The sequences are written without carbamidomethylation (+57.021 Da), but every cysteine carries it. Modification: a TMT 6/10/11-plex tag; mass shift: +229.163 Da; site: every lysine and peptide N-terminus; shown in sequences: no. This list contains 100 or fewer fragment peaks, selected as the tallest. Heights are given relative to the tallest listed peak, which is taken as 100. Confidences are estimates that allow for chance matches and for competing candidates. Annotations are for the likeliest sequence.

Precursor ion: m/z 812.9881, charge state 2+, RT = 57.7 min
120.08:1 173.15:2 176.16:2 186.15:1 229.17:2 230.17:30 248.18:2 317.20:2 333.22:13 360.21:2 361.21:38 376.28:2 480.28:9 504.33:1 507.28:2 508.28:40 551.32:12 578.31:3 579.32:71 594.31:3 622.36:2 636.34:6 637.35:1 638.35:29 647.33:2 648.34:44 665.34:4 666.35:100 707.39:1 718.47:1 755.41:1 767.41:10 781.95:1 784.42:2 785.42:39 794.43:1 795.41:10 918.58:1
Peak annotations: 376.28 -> y1 | 504.33 -> y2 | 718.47 -> y4 | 918.58 -> y6 | 317.20 -> b1 | 594.31 -> b3 | 707.39 -> b4 | 794.43 -> b5 | 230.17 -> whole tag
Hits:
1. SYNLSLTLQK | high, 90%
Modified residues: only the fixed ones
Elemental formula: C68[13C]8H127N15[15N]2O21
Monoisotopic mass: 1623.9602 Da
Organism: Mus musculus
Peptide ends: one end was not made by the enzyme
Order taken from the database: Y2-N3, T7-L8

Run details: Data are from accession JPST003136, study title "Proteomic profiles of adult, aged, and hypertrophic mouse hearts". The analysed material came from Mus musculus. Enzyme: trypsin. Instrument used: Q Exactive. Fragmentation used: HCD.